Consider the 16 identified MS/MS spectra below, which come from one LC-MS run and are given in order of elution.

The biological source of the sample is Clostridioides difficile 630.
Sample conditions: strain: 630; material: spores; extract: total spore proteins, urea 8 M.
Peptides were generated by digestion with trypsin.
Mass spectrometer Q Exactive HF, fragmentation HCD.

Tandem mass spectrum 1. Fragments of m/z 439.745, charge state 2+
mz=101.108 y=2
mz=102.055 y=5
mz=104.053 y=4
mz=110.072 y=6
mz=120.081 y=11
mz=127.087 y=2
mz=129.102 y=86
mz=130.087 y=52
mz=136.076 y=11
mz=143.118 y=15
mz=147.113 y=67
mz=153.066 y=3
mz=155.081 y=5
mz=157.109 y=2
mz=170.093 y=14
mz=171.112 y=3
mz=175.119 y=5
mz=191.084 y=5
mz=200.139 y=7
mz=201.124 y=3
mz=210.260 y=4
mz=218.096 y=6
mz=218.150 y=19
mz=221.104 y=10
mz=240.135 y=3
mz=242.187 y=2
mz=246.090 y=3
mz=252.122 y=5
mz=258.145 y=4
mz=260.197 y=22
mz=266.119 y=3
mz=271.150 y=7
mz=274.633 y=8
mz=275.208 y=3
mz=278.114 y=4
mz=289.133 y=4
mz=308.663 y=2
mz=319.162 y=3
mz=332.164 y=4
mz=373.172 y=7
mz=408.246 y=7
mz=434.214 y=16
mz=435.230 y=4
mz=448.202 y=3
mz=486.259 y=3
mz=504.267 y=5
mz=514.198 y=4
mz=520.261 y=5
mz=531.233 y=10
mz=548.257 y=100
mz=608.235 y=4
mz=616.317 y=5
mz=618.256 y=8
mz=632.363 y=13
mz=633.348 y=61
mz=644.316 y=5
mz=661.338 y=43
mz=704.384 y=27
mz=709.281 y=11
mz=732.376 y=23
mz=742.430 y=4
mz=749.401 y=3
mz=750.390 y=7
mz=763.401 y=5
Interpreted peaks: 101.108 (Imm-K) | 129.102 (y1-H2O) | 130.087 (y1-NH3) | 136.076 (Imm-Y) | 147.113 (y1) | 200.139 (y2-H2O) | 201.124 (y2-NH3) | 218.150 (y2) | 266.119 (b4-NH3^2+) | 271.150 (b2) | 274.633 (b4^2+) | 278.114 (internal NY) | 434.214 (b3) | 520.261 (a4) | 531.233 (b4-NH3) | 548.257 (b4) | 633.348 (a5) | 644.316 (b5-NH3) | 661.338 (b5) | 704.384 (a6) | 732.376 (b6)
Call: RNYNIAK, 98%
Another precursor seems to contribute: NMKEDLK, charge 2, m/z 439.23; its peaks: 246.090 (b2) | 260.197 (y2) | 504.267 (y4) | 618.256 (b5) | 632.363 (y5) | 763.401 (y6)

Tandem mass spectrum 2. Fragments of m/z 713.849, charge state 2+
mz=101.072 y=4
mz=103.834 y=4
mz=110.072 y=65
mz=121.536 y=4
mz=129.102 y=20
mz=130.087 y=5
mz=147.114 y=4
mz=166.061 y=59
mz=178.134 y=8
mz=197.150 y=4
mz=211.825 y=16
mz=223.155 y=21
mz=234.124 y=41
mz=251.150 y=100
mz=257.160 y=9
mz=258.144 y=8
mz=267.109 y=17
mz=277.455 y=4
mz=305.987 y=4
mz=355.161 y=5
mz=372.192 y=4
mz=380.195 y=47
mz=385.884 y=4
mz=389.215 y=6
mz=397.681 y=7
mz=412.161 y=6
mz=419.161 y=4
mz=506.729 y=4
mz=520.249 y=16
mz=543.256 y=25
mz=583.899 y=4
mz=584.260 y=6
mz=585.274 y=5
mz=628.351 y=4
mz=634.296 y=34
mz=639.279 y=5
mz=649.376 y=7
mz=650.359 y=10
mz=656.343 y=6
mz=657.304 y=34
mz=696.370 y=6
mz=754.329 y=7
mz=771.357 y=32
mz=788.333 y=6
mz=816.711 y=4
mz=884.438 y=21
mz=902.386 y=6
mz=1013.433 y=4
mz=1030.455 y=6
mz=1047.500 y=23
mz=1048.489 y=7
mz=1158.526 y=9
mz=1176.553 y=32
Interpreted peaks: 101.072 (Imm-Q) | 110.072 (Imm-H) | 129.102 (y1-H2O) | 130.087 (y1-NH3) | 147.114 (y1) | 223.155 (a2) | 251.150 (b2) | 257.160 (y2-H2O) | 258.144 (y2-NH3) | 267.109 (internal HE) | 372.192 (y3-NH3) | 380.195 (b3) | 389.215 (y3) | 520.249 (y4) | 543.256 (b4) | 634.296 (y5) | 656.343 (b5) | 657.304 (y10^2+) | 754.329 (y6-NH3) | 771.357 (y6) | 884.438 (y7) | 1047.500 (y8) | 1158.526 (y9-H2O) | 1176.553 (y9)
Call: IHEYLHNMNQK, 99%

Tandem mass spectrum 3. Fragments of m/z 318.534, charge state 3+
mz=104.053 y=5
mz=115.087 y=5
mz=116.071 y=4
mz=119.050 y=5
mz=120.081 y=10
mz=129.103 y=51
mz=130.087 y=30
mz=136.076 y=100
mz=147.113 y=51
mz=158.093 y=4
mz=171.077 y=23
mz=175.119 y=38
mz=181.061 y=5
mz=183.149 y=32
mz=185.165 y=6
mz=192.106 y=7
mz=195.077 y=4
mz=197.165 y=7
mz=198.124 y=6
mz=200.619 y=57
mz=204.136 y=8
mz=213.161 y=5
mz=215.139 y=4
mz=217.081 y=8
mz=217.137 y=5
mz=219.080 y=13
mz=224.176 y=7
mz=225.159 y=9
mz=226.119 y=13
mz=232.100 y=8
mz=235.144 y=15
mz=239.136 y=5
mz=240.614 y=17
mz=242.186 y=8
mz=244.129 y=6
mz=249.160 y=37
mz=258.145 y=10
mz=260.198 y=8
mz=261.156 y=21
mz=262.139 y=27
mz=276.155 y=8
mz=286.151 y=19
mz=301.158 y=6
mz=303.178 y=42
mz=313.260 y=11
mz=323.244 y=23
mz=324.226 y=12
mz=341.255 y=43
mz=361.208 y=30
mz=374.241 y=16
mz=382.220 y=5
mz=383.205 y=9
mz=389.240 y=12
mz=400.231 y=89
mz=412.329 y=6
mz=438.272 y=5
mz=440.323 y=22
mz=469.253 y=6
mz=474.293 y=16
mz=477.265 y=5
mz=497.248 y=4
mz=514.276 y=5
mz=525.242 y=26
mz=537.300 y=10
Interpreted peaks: 158.093 (y1-NH3) | 175.119 (y1) | 192.106 (y3-NH3^2+) | 200.619 (y3^2+) | 224.176 (b2-H2O) | 225.159 (b2-NH3) | 242.186 (b2) | 286.151 (y2-NH3) | 303.178 (y2) | 313.260 (a3) | 323.244 (b3-H2O) | 324.226 (b3-NH3) | 341.255 (b3) | 382.220 (y3-H2O) | 383.205 (y3-NH3) | 400.231 (y3) | 412.329 (a4) | 440.323 (b4) | 497.248 (y4-NH3) | 514.276 (y4)
Call: KLVVNPQR, 99%

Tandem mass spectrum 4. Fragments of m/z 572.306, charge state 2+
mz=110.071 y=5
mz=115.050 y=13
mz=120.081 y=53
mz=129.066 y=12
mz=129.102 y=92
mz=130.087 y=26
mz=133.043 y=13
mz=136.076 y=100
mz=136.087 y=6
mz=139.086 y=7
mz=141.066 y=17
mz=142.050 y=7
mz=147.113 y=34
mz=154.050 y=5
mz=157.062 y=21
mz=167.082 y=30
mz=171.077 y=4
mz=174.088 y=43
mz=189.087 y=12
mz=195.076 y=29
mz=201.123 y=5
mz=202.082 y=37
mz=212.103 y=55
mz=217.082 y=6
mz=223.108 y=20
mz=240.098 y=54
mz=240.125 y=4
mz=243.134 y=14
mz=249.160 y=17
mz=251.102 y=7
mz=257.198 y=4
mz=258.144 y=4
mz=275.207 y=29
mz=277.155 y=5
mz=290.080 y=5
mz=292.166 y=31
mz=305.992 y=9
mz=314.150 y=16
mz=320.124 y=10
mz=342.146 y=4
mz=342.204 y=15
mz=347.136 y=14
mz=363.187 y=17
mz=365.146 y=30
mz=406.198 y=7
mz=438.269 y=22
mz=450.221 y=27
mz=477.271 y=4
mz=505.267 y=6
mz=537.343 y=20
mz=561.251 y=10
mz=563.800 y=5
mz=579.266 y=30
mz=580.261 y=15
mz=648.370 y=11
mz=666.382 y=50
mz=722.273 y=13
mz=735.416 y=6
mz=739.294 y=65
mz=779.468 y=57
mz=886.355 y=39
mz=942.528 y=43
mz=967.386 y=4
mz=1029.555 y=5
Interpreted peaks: 129.102 (y1-H2O) | 130.087 (y1-NH3) | 136.076 (Imm-Y) | 147.113 (y1) | 174.088 (a2) | 202.082 (b2) | 257.198 (y2-H2O) | 275.207 (y2) | 342.204 (internal IEV) | 347.136 (b3-H2O) | 365.146 (b3) | 406.198 (internal YIE) | 438.269 (y3) | 505.267 (internal YIEV) | 537.343 (y4) | 648.370 (y5-H2O) | 666.382 (y5) | 779.468 (y6) | 942.528 (y7) | 1029.555 (y8)
Call: NSYIEVYKK, 99%

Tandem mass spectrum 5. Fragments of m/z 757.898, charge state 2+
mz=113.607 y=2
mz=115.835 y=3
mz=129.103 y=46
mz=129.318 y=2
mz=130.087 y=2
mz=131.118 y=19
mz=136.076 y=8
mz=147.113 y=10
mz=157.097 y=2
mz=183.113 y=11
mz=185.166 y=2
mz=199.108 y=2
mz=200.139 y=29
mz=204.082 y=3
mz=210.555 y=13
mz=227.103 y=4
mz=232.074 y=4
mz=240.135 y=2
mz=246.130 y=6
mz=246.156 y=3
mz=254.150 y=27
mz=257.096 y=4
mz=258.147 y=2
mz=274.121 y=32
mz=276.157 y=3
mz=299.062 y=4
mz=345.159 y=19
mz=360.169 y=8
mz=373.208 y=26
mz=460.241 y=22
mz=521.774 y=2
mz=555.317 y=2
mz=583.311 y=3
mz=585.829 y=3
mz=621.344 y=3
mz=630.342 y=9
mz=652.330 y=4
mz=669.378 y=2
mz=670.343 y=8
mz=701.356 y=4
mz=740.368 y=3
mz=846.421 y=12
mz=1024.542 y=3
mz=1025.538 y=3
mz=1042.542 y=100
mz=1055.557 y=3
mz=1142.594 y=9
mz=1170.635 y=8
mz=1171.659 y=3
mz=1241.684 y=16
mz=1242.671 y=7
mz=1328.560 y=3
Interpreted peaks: 129.103 (y1-H2O) | 130.087 (y1-NH3) | 147.113 (y1) | 199.108 (internal PE-CO) | 200.139 (internal AK) | 204.082 (internal C[Carbamidomethyl]A-CO) | 227.103 (internal PE) | 232.074 (internal C[Carbamidomethyl]A) | 246.130 (a2) | 258.147 (y2-H2O) | 274.121 (b2) | 276.157 (y2) | 345.159 (b3) | 360.169 (internal C[Carbamidomethyl]AK) | 373.208 (y3) | 460.241 (y4) | 521.774 (y10^2+) | 555.317 (y5-H2O) | 583.311 (internal PVSEGI) | 585.829 (y11^2+) | 621.344 (y12^2+) | 630.342 (y6) | 669.378 (b6) | 701.356 (y13^2+) | 846.421 (y8) | 1024.542 (y10-H2O) | 1025.538 (y10-H2O isotope) | 1042.542 (y10) | 1055.557 (b10) | 1142.594 (b11) | 1170.635 (y11) | 1241.684 (y12)
Call: LC[Carbamidomethyl]AKPVSEGISPEK, 99%

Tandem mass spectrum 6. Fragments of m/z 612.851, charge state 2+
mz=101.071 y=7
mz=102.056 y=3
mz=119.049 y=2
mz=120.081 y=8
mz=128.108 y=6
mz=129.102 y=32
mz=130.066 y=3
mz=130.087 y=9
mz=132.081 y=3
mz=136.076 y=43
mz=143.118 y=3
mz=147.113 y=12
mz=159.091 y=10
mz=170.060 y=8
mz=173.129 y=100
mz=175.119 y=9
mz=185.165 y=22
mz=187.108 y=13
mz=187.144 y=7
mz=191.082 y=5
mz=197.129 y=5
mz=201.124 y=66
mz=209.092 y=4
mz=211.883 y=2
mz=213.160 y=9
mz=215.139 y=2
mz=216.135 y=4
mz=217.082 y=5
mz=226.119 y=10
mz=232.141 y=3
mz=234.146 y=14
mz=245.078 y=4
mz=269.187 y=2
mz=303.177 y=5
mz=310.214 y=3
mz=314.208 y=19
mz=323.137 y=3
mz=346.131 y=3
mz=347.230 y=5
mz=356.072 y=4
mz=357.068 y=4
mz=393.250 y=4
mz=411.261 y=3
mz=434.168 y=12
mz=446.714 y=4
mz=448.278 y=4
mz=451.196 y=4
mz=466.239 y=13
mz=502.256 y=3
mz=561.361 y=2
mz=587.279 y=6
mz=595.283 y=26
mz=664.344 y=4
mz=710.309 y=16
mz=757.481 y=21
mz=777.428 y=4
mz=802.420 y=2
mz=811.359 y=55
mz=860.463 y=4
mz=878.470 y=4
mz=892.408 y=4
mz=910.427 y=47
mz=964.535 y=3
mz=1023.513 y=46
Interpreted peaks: 101.071 (Imm-Q) | 129.102 (y1-H2O) | 130.087 (y1-NH3) | 147.113 (y1) | 216.135 (y2-H2O) | 234.146 (y2) | 347.230 (y3) | 448.278 (y4) | 451.196 (b4-NH3) | 561.361 (y5) | 664.344 (b6) | 757.481 (y7) | 777.428 (b7) | 860.463 (b8-H2O) | 878.470 (b8)
Call: [Gln->pyro-Glu]-QNNKPVLTISK, 90%
Another precursor seems to contribute: TVIVTDEYAGR, charge 2, m/z 612.32; its peaks: 175.119 (y1) | 201.124 (b2) | 232.141 (y2) | 303.177 (y3) | 314.208 (b3) | 466.239 (y4) | 595.283 (y5) | 710.309 (y6) | 811.359 (y7) | 910.427 (y8) | 1023.513 (y9)

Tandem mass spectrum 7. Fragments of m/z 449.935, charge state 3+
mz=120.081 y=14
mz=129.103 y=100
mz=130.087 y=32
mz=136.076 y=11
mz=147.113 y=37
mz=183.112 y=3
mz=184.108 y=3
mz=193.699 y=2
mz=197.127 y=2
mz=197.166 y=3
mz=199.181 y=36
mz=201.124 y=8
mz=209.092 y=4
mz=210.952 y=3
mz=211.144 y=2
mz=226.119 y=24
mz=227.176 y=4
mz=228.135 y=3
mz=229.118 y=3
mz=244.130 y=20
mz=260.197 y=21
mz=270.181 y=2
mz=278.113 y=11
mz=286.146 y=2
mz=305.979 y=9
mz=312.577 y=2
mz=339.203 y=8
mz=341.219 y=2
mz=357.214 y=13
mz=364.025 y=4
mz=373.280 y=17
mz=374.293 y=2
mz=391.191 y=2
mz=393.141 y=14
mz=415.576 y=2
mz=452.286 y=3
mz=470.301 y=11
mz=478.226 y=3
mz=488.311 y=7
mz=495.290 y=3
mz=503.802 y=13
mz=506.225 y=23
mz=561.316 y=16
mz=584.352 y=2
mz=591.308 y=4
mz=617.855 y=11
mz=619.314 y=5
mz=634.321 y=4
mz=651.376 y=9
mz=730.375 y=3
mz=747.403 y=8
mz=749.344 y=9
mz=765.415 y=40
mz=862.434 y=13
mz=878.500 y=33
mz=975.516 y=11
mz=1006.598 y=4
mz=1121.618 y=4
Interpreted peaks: 129.103 (y1-H2O) | 130.087 (y1-NH3) | 136.076 (Imm-Y) | 147.113 (y1) | 199.181 (a2) | 201.124 (internal LD-CO) | 227.176 (b2) | 228.135 (internal IN) | 229.118 (internal LD) | 244.130 (internal DK) | 260.197 (y2) | 278.113 (internal NY) | 357.214 (internal LDK) | 373.280 (y3) | 393.141 (internal NYD) | 452.286 (b4-H2O) | 470.301 (b4) | 488.311 (y4) | 495.290 (y8-NH3^2+) | 503.802 (y8^2+) | 506.225 (internal INYD) | 561.316 (y9^2+) | 617.855 (y10^2+) | 651.376 (y5) | 747.403 (y6-H2O) | 765.415 (y6) | 878.500 (y7) | 975.516 (b8) | 1006.598 (y8) | 1121.618 (y9)
Call: ILDKINYDIIK, 99%

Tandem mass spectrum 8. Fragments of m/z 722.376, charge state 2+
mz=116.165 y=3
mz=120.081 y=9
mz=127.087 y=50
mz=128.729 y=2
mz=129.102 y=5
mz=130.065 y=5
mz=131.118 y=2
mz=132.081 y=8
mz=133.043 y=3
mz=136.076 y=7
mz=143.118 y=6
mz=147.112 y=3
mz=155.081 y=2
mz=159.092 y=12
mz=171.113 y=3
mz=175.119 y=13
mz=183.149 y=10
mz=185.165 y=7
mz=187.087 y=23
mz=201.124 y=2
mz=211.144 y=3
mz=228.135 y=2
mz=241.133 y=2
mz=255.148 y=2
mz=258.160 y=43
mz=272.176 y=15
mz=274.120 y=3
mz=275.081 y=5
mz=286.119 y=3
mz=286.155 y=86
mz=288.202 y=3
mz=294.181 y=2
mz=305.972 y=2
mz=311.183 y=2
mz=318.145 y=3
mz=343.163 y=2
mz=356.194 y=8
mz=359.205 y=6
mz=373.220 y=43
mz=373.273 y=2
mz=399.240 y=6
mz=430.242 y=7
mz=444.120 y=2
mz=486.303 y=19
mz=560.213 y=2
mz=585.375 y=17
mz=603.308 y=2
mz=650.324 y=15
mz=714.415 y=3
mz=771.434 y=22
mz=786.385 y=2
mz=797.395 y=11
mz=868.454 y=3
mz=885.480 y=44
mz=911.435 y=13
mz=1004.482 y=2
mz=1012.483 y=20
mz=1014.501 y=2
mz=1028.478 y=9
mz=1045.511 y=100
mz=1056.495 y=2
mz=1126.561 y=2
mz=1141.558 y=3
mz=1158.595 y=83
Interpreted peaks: 133.043 (Imm-C(cam)) | 159.092 (Imm-W) | 175.119 (y1) | 183.149 (internal LP-CO) | 211.144 (internal LP) | 258.160 (a2) | 274.120 (internal IC[Carbamidomethyl]) | 275.081 (internal C[Carbamidomethyl]N) | 286.155 (b2) | 356.194 (y3-NH3) | 373.220 (y3) | 399.240 (b3) | 486.303 (y4) | 585.375 (y5) | 714.415 (y6) | 771.434 (y7) | 868.454 (y8-NH3) | 885.480 (y8) | 1028.478 (y9-NH3) | 1045.511 (y9) | 1141.558 (y10-NH3) | 1158.595 (y10)
Call: VWIC[Carbamidomethyl]NGEVLPTR, 99%

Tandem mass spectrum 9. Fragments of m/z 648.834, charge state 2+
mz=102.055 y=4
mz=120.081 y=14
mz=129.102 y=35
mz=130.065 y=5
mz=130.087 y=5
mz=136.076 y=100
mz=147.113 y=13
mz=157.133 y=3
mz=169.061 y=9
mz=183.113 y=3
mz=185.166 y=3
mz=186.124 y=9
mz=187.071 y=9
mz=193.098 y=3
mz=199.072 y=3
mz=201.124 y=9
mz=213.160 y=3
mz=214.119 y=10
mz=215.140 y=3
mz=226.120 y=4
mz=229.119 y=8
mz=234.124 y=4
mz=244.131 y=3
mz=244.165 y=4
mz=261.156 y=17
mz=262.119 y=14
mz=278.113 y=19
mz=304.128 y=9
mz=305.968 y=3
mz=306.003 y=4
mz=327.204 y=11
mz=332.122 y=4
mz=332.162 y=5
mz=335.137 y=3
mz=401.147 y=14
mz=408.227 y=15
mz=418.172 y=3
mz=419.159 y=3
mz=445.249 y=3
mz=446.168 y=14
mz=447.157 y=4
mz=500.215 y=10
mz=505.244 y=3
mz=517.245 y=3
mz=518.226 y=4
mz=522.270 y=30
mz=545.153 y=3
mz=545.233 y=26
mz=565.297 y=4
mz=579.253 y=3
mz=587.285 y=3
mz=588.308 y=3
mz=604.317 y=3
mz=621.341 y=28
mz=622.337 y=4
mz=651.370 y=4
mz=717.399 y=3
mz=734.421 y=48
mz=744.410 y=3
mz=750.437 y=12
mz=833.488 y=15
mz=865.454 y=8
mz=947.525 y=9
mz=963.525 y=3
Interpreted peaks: 102.055 (a1) | 120.081 (Imm-F) | 129.102 (y1-H2O) | 130.087 (y1-NH3) | 136.076 (Imm-Y) | 147.113 (y1) | 169.061 (b2-H2O) | 185.166 (internal VL-CO) | 186.124 (internal NV-CO) | 187.071 (b2) | 213.160 (internal VL) | 214.119 (internal NV) | 234.124 (internal NF-CO) | 244.131 (y2-NH3) | 261.156 (y2) | 262.119 (internal NF) | 278.113 (internal YN) | 327.204 (internal NVL) | 332.122 (b3-H2O) | 335.137 (internal GYN) | 408.227 (y3) | 446.168 (b4-H2O) | 447.157 (b4-NH3) | 505.244 (y4-NH3) | 522.270 (y4) | 545.233 (b5-H2O) | 604.317 (y5-NH3) | 621.341 (y5) | 717.399 (y6-NH3) | 734.421 (y6) | 833.488 (y7) | 947.525 (y8)
Call: EGYNVLVNFNK, 99%

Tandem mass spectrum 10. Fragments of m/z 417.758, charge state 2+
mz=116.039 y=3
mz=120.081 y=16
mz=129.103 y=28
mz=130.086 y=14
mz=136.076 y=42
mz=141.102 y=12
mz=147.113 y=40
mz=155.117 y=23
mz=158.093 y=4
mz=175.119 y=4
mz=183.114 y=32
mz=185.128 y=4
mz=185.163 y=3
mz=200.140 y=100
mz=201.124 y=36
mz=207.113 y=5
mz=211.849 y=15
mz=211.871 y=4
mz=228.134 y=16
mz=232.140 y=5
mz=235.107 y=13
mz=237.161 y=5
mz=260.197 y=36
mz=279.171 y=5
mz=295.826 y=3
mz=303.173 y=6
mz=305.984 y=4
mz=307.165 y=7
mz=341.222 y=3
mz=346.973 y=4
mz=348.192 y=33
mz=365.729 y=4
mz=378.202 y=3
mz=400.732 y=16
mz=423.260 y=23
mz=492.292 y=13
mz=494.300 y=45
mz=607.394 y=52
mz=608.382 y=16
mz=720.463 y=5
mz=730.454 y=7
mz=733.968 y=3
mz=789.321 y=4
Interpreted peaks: 129.103 (y1-H2O) | 130.086 (y1-NH3) | 136.076 (Imm-Y) | 147.113 (y1) | 185.128 (internal LA) | 200.140 (a2) | 207.113 (internal AY-CO) | 228.134 (b2) | 235.107 (internal AY) | 260.197 (y2) | 341.222 (b3) | 348.192 (internal LAY) | 423.260 (y3) | 494.300 (y4) | 720.463 (y6)
Call: NLLAYLK, 98%

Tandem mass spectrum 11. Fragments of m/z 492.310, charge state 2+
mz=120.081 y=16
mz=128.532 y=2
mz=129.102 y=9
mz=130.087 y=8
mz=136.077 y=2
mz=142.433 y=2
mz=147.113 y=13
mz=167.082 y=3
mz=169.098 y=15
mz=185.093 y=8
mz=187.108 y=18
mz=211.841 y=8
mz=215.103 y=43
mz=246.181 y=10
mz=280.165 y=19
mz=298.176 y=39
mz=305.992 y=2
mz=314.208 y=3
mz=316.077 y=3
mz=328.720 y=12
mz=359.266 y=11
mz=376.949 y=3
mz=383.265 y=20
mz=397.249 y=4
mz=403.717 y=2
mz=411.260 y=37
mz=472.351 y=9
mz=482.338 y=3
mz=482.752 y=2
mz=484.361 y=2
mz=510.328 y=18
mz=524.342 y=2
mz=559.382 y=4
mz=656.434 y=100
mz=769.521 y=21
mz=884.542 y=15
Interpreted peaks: 129.102 (y1-H2O) | 130.087 (y1-NH3) | 147.113 (y1) | 167.082 (internal PS-H2O) | 185.093 (internal PS) | 187.108 (a2) | 215.103 (b2) | 246.181 (y2) | 280.165 (internal IPS-H2O) | 298.176 (internal IPS) | 314.208 (internal SLI) | 328.720 (y6^2+) | 359.266 (y3) | 411.260 (internal IPSL) | 472.351 (y4) | 510.328 (internal PSLIV) | 559.382 (y5) | 656.434 (y6) | 769.521 (y7) | 884.542 (y8)
Call: VDIPSLIVK, 99%

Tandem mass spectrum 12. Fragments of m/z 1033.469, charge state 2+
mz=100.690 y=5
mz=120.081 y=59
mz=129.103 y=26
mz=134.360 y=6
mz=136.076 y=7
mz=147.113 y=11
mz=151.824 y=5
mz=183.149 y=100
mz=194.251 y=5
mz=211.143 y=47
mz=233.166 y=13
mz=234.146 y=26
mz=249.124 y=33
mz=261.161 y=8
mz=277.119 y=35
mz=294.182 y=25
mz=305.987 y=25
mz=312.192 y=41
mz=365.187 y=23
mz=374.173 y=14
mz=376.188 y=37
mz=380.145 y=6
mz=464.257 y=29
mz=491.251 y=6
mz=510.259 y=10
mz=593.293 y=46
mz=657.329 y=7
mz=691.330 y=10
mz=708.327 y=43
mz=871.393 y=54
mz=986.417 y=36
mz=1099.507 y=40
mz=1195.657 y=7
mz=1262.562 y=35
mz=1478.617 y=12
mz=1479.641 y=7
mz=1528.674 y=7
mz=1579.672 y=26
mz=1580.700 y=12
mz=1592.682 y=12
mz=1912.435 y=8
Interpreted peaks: 120.081 (Imm-F) | 129.103 (y1-H2O) | 136.076 (Imm-Y) | 147.113 (y1) | 183.149 (internal PI-CO) | 211.143 (internal PI) | 234.146 (y2) | 249.124 (a2) | 277.119 (b2) | 294.182 (internal PIT-H2O) | 312.192 (internal PIT) | 365.187 (y3) | 374.173 (b3) | 380.145 (internal SEY) | 464.257 (y4) | 593.293 (y5) | 657.329 (b6-H2O) | 691.330 (internal PITSEY) | 708.327 (y6) | 871.393 (y7) | 986.417 (y8) | 1099.507 (y9) | 1262.562 (y10) | 1579.672 (y13)
Call: FEPITSEYLDYDEVMSK, 99%

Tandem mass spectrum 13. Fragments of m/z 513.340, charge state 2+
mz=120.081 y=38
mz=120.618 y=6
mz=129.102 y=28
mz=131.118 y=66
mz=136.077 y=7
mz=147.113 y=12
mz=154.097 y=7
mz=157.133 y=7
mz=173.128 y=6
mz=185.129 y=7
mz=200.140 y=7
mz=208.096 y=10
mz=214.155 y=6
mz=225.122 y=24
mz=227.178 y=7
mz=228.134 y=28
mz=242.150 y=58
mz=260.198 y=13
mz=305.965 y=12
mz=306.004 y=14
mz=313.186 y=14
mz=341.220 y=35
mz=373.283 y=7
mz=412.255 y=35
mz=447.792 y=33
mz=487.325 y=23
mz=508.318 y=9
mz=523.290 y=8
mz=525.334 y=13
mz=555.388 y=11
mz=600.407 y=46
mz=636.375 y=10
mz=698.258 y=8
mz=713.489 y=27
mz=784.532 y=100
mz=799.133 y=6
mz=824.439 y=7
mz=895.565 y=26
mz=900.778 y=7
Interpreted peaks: 129.102 (y1-H2O) | 147.113 (y1) | 157.133 (internal AI-CO) | 185.129 (internal AI) | 200.140 (internal LN-CO) | 214.155 (a2) | 225.122 (b2-NH3) | 228.134 (internal LN) | 242.150 (b2) | 260.198 (y2) | 313.186 (b3) | 341.220 (internal ILN) | 373.283 (y3) | 412.255 (internal AILN) | 487.325 (y4) | 600.407 (y5) | 636.375 (b6-NH3) | 713.489 (y6) | 784.532 (y7) | 895.565 (y8-NH3)
Call: IQAILNILK, 99%

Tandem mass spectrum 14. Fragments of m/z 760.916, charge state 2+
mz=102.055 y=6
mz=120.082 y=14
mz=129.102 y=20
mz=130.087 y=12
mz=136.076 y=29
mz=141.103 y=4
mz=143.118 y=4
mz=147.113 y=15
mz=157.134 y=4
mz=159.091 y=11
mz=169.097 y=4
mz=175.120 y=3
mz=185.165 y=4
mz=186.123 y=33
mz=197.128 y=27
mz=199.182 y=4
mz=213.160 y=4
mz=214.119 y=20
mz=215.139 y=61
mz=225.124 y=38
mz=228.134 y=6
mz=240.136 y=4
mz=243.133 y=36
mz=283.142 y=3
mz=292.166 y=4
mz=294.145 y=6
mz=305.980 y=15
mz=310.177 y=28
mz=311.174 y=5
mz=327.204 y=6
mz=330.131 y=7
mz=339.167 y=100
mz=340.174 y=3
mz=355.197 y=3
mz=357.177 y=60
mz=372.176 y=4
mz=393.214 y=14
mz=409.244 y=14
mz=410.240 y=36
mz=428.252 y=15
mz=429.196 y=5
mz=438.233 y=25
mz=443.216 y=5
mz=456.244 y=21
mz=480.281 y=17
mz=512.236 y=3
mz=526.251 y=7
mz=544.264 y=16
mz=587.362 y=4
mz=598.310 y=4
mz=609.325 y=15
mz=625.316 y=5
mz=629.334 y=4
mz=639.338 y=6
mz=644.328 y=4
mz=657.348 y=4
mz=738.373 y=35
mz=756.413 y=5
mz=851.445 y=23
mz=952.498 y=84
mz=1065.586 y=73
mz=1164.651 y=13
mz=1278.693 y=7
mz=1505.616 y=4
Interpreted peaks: 102.055 (a1) | 129.102 (y1-H2O) | 130.087 (y1-NH3) | 136.076 (Imm-Y) | 147.113 (y1) | 185.165 (internal VL-CO) | 186.123 (internal NV-CO) | 213.160 (internal VL) | 214.119 (internal NV) | 215.139 (a2) | 225.124 (b2-H2O) | 228.134 (internal LN) | 243.133 (b2) | 292.166 (y2-H2O) | 310.177 (y2) | 327.204 (internal LNV) | 330.131 (internal EEA) | 339.167 (b3-H2O) | 357.177 (b3) | 372.176 (internal IEE) | 409.244 (y3) | 428.252 (a4) | 429.196 (internal EEAV) | 438.233 (b4-H2O) | 443.216 (internal IEEA) | 456.244 (b4) | 480.281 (y4) | 609.325 (y5) | 738.373 (y6) | 851.445 (y7) | 952.498 (y8) | 1065.586 (y9) | 1164.651 (y10) | 1278.693 (y11)
Call: ELNVLTIEEAVYK, 99%

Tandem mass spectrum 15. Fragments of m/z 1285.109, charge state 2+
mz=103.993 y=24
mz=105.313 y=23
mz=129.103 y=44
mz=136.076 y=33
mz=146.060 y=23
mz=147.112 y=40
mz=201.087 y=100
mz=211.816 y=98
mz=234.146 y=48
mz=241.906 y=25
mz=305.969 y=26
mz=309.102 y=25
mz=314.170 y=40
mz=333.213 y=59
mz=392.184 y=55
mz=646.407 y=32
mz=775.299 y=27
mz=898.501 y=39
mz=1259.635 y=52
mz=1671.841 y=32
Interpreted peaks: 129.103 (y1-H2O) | 136.076 (Imm-Y) | 147.112 (y1) | 201.087 (b2) | 234.146 (y2) | 314.170 (b3) | 333.213 (y3) | 392.184 (internal LYD) | 646.407 (y6) | 898.501 (y8) | 1259.635 (y11)
Call: AELYDLEDM[Oxidation]TLTEMHDTLVVSK, 90%

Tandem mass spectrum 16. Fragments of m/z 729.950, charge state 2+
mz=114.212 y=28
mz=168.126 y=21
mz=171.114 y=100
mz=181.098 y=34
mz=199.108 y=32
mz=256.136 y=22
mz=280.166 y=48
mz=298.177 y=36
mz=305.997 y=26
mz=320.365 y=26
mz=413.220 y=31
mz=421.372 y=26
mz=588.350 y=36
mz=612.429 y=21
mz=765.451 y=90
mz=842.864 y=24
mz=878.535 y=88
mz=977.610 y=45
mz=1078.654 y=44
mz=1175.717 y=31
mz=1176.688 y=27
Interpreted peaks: 171.114 (b2) | 181.098 (internal PT-H2O) | 199.108 (internal PT) | 280.166 (internal PTV-H2O) | 298.177 (internal PTV) | 588.350 (y11^2+) | 765.451 (y7) | 878.535 (y8) | 977.610 (y9) | 1078.654 (y10) | 1175.717 (y11)
Call: IGIPTVLGTFLLSK, 90%